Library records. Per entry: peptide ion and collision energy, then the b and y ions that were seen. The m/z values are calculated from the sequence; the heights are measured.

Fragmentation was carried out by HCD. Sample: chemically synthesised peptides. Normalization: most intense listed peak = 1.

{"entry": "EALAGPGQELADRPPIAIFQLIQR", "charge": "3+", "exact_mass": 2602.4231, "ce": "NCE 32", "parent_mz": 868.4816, "peakList": [[175.119, 0.05, "y1+"], [201.087, 0.44, "b2+"], [303.178, 0.02, "y2+"], [314.171, 0.25, "b3+"], [385.208, 0.04, "b4+"], [416.262, 0.02, "y3+"], [442.230, 0.02, "b5+"], [529.346, 0.04, "y4+"], [648.395, 0.05, "y11++"], [657.404, 0.04, "y5+"], [726.446, 0.38, "y12++"], [783.959, 0.10, "y13++"], [804.473, 0.07, "y6+"], [819.478, 0.27, "y14++"], [876.020, 0.33, "y15++"], [917.557, 0.05, "y7+"], [940.541, 0.33, "y16++"], [988.594, 0.06, "y8+"], [1004.571, 0.12, "y17++"], [1033.081, 0.23, "y18++"], [1081.608, 0.75, "y19++"], [1110.118, 1.00, "y20++"], [1145.637, 0.49, "y21++"], [1198.731, 0.02, "y10+"], [1202.179, 0.06, "y22++"], [1295.783, 0.09, "y11+"]]}

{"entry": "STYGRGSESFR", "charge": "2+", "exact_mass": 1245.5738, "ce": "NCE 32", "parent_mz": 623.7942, "peakList": [[175.119, 1.00, "y1+"], [189.087, 0.34, "b2+"], [322.187, 0.09, "y2+"], [355.167, 0.08, "b7++"], [409.219, 0.51, "y3+"], [419.712, 0.03, "y7++"], [448.223, 0.07, "y8++"], [529.754, 0.15, "y9++"], [538.262, 0.08, "y4+"], [565.273, 0.22, "b5+"], [580.278, 0.07, "y10++"], [622.294, 0.04, "b6+"], [625.294, 0.14, "y5+"], [682.315, 0.84, "y6+"], [709.326, 0.05, "b7+"], [838.369, 0.53, "b8+"], [895.438, 0.02, "y8+"], [925.401, 0.37, "b9+"], [1072.469, 0.35, "b10+"]]}

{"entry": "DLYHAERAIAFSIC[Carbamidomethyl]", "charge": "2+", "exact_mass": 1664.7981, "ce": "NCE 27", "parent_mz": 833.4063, "peakList": [[179.048, 1.00, "y1+"], [229.118, 0.07, "b2+"], [292.133, 0.50, "y2+"], [379.165, 0.34, "y3+"], [392.182, 0.02, "b3+"], [478.733, 0.10, "b8++"], [526.233, 0.19, "y4+"], [529.241, 0.15, "b4+"], [535.275, 0.19, "b9++"], [570.793, 0.53, "b10++"], [597.270, 0.16, "y5+"], [600.278, 0.09, "b5+"], [637.819, 0.24, "y11++"], [644.328, 0.48, "b11++"], [687.844, 0.98, "b12++"], [710.354, 0.02, "y6+"], [719.351, 0.08, "y12++"], [729.320, 0.04, "b6+"], [744.386, 0.13, "b13++"], [775.893, 0.04, "y13++"], [781.391, 0.02, "y7+"], [885.421, 0.05, "b7+"], [937.492, 0.04, "y8+"], [956.458, 0.06, "b8+"], [1066.535, 0.10, "y9+"], [1069.542, 0.33, "b9+"], [1137.572, 0.22, "y10+"], [1140.580, 0.29, "b10+"], [1274.631, 0.12, "y11+"], [1287.648, 0.35, "b11+"], [1374.680, 0.20, "b12+"], [1437.694, 0.02, "y12+"], [1487.764, 0.15, "b13+"]]}

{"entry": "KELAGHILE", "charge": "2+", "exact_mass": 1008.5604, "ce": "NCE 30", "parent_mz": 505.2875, "peakList": [[148.060, 0.18, "y1+"], [258.145, 0.07, "b2+"], [261.145, 0.71, "y2+"], [318.677, 0.73, "b6++"], [371.229, 0.04, "b3+"], [374.229, 0.05, "y3+"], [375.219, 0.90, "b7++"], [431.761, 0.51, "b8++"], [442.266, 0.05, "b4+"], [499.287, 0.07, "b5+"], [511.287, 0.04, "y4+"], [568.309, 0.10, "y5+"], [636.346, 1.00, "b6+"], [639.346, 0.12, "y6+"], [749.430, 0.69, "b7+"], [752.430, 0.28, "y7+"], [862.515, 0.08, "b8+"], [881.473, 0.24, "y8+"]]}

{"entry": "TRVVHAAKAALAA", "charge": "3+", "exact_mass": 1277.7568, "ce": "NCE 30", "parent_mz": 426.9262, "peakList": [[161.092, 0.62, "y2+"], [258.156, 0.05, "b2+"], [297.180, 0.64, "b5++"], [332.698, 0.25, "b6++"], [357.224, 0.05, "b3+"], [368.217, 0.19, "b7++"], [412.243, 0.07, "y9++"], [432.264, 0.17, "b8++"], [456.293, 0.55, "b4+"], [467.783, 0.51, "b9++"], [503.301, 1.00, "b10++"], [544.345, 0.03, "y6+"], [559.843, 0.49, "b11++"], [593.352, 0.26, "b5+"], [595.362, 0.14, "b12++"], [615.382, 0.07, "y7+"], [664.389, 0.11, "b6+"], [686.420, 0.07, "y8+"], [735.426, 0.23, "b7+"], [863.521, 0.03, "b8+"]]}

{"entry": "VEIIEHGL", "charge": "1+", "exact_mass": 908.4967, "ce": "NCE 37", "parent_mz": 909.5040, "peakList": [[189.123, 0.01, "y2+"], [229.118, 1.00, "b2+"], [326.182, 0.53, "y3+"], [342.202, 0.41, "b3+"], [455.225, 0.07, "y4+"], [455.286, 0.05, "b4+"], [568.309, 0.03, "y5+"], [681.393, 0.02, "y6+"], [721.388, 0.01, "b6+"]]}